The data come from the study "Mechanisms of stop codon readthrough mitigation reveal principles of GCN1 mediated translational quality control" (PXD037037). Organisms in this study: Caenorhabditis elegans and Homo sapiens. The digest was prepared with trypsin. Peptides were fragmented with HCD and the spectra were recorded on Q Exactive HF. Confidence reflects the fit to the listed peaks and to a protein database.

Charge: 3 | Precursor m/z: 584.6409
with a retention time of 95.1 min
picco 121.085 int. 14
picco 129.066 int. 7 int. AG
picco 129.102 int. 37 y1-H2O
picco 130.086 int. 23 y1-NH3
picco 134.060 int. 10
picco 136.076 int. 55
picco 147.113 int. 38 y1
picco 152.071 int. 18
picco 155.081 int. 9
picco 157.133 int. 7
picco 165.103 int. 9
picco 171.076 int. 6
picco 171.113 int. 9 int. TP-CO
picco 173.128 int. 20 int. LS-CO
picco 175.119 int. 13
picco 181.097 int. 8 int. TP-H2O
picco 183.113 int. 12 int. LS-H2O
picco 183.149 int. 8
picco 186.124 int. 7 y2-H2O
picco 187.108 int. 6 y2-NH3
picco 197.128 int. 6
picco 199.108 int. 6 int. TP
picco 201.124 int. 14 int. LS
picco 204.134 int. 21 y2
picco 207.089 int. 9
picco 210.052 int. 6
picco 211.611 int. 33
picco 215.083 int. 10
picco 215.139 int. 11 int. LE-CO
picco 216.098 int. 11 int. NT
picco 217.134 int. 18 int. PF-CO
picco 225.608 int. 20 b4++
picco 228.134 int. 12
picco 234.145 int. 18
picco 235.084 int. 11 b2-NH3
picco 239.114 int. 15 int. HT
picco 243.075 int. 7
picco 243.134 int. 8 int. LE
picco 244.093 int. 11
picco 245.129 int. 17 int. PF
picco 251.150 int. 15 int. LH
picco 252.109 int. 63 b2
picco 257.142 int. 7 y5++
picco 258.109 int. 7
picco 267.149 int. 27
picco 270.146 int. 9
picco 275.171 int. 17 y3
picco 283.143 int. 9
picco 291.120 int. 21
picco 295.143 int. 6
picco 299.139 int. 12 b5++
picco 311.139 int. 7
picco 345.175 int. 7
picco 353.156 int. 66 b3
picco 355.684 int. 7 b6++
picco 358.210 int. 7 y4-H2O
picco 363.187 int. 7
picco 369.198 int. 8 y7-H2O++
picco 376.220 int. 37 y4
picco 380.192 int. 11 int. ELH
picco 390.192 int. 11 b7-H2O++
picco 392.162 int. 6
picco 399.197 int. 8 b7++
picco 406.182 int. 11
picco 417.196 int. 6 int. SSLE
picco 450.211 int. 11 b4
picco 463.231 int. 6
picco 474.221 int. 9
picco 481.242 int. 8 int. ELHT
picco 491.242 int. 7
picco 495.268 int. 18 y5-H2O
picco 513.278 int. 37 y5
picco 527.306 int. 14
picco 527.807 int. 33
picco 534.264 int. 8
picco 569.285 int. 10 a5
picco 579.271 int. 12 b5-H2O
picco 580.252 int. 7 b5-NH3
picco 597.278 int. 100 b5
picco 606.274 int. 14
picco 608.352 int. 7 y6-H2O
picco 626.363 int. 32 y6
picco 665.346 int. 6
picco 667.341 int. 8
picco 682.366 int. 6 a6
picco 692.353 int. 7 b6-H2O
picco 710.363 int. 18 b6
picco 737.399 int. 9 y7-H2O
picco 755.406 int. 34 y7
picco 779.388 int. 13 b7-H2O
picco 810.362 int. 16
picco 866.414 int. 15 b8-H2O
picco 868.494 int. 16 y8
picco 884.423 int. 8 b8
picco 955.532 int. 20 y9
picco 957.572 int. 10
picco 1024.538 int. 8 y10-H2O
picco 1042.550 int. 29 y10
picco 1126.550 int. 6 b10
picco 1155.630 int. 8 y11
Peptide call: HNTPFLSSLELHTAGK
How sure: near certain
Mods: none | Monoisotopic mass: 1750.9002 Da | Mass error: +0.4 ppm | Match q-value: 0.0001 | Observed mass: 1750.901 Da | Residues whose order the peaks leave open: H1-N2